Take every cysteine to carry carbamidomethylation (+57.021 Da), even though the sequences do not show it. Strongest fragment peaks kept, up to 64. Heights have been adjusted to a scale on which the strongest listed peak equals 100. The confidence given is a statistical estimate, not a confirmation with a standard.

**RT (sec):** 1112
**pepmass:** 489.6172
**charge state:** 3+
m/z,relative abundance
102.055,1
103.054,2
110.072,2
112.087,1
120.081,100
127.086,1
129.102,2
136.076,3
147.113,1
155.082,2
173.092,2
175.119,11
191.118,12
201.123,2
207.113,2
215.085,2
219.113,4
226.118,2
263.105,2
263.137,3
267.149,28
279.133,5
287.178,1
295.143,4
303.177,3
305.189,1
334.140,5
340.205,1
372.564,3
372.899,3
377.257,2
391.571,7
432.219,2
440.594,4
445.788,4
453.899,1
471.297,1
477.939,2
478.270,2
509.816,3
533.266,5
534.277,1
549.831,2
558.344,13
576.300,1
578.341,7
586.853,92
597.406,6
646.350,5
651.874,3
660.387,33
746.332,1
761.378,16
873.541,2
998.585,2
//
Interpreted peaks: 110.072 [immonium H]; 112.087 [immonium R-NH3]; 120.081 [immonium F]; 127.086 [GP-CO internal]; 155.082 [GP internal]; 175.119 [y1]; 226.118 [PQ internal]; 267.149 [a2]; 295.143 [b2]; 372.564 [y9^3]; 372.899 [y9^3 iso1]; 377.257 [y6^2]; 391.571 [y10^3]; 440.594 [y11^3]; 445.788 [y7^2]; 509.816 [y8^2]; 549.831 [y9-NH3^2]; 558.344 [y9^2]; 578.341 [y10-NH3^2]; 586.853 [y10^2]; 597.406 [y5]; 651.874 [y11-NH3^2]; 660.387 [y11^2]; 873.541 [y7-NH3]
Leading candidate: FFGPQHRPVILR
Chance of being right: 99%
Mods: none
Formula: C70H107N21O14
Calculated monoisotopic mass: 1465.8306 Da
From protein: Fermitin family homolog 3 (FERMT3, Q86UX7)
Protein positions: 92-103
Order not fixed by the main ion series: P8-L11

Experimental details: The sample under study is from Homo sapiens. Sample details: run type: fraction series; strain: MHCC97H; material: cells; health: hepatocellular carcinoma; method: Q Exactive, data-dependent LC-MS/MS; fraction: fraction 23. Fragmentation was carried out by HCD.